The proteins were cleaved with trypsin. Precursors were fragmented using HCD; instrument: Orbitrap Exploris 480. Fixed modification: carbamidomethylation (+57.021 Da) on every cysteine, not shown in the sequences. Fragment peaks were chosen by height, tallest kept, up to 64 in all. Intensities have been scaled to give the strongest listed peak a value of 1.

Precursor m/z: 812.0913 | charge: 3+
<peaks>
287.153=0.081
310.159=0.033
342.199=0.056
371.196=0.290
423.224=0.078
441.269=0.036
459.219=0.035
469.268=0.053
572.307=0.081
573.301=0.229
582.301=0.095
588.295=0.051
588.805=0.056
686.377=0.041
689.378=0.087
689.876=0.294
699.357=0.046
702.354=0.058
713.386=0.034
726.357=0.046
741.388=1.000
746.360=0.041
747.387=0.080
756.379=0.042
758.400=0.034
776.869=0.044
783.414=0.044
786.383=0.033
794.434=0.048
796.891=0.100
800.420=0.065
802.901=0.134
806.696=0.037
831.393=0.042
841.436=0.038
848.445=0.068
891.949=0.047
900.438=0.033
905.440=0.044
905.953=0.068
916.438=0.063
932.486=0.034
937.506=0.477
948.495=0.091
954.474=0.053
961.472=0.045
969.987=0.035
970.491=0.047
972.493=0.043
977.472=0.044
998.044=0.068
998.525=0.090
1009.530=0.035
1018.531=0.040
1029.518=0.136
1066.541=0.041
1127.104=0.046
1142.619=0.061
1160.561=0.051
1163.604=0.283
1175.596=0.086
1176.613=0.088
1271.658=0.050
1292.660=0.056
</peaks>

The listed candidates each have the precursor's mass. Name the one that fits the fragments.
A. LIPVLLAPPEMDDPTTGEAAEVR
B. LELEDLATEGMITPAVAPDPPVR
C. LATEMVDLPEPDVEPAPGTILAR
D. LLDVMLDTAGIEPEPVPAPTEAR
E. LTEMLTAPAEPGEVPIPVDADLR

The peptide is LLDVMLDTAGIEPEPVPAPTEAR (D). In terms of matched b and y ions, the counts are 0 for A, 0 for B, 1 for C, 17 for D and 2 for E.

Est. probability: 99%
Identified fragments: y5 = 573.301, y5++ = 287.153, y7 +PA = 741.388, y7++ = 371.196, y9 +PV = 937.506, y10 +E = 1066.541, y11 +P = 1163.604, y11++ = 582.301, y12 +E = 1292.660, b3 +LLD = 342.199, b4 +V = 441.269, b5 +M = 572.307, b7 +LD = 800.420, b9 +TA = 972.493, b10 +G = 1029.518, b11 +I = 1142.619, b12 +E = 1271.658, y4-NH3 = 459.219, y15-H2O++ = 758.400, internal PEPV = 423.224